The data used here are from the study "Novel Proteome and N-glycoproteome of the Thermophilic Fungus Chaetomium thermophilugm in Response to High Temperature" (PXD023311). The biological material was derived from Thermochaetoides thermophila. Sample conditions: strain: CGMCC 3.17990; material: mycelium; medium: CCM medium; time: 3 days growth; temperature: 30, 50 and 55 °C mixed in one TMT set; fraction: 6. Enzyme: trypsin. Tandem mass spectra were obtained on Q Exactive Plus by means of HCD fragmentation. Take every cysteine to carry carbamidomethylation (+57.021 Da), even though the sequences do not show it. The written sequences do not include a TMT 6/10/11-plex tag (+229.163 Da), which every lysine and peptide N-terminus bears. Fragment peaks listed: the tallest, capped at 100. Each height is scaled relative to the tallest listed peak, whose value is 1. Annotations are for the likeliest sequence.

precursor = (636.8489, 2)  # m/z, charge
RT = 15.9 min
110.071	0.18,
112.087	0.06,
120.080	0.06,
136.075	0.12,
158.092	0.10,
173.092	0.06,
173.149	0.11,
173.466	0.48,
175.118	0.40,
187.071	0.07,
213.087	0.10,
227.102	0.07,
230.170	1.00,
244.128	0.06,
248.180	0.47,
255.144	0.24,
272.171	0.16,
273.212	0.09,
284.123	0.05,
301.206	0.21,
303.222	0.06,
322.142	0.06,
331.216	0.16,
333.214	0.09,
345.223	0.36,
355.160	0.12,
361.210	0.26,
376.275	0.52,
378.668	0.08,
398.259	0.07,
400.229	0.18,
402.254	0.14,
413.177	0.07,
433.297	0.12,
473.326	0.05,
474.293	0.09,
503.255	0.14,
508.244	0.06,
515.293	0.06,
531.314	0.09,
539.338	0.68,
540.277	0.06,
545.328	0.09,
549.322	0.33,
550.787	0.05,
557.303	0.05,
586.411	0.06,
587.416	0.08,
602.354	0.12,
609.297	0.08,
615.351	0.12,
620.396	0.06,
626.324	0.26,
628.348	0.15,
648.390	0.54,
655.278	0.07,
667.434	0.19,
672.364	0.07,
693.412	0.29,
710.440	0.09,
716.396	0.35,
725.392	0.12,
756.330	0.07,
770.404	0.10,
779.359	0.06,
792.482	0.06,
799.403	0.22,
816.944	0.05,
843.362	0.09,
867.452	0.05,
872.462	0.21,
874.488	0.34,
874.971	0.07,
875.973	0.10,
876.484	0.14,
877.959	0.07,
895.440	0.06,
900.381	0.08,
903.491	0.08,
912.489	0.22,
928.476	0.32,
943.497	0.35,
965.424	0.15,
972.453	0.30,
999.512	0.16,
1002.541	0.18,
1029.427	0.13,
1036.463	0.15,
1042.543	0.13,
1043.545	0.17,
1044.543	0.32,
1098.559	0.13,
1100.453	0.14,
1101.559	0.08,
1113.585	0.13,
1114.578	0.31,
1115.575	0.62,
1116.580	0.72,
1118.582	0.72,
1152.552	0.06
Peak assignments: 112.09 [imm. R-NH3], 158.09 [y1-NH3], 175.12 [y1], 230.17 [cleaved tag], 333.21 [a1], 345.22 [y3], 361.21 [b1], 474.29 [b2], 531.31 [b3], 540.28 [y5-NH3], 557.30 [y5], 602.35 [b4], 716.40 [b5], 799.40 [y8], 912.49 [y9], 928.48 [b7], 999.51 [b8]
Matches:
1. MIGANPDAVR - confident
Molecular formula: C51[13C]4H94N15[15N]O16S
Matched intensity: 22%
Bonds covered: 8 of 9
Protein: ATP synthase f chain-like protein (CTHT_0039330, G0S3Y6)
Neutral mass: 1271.683 Da
Residues the ladder does not order: P6-D7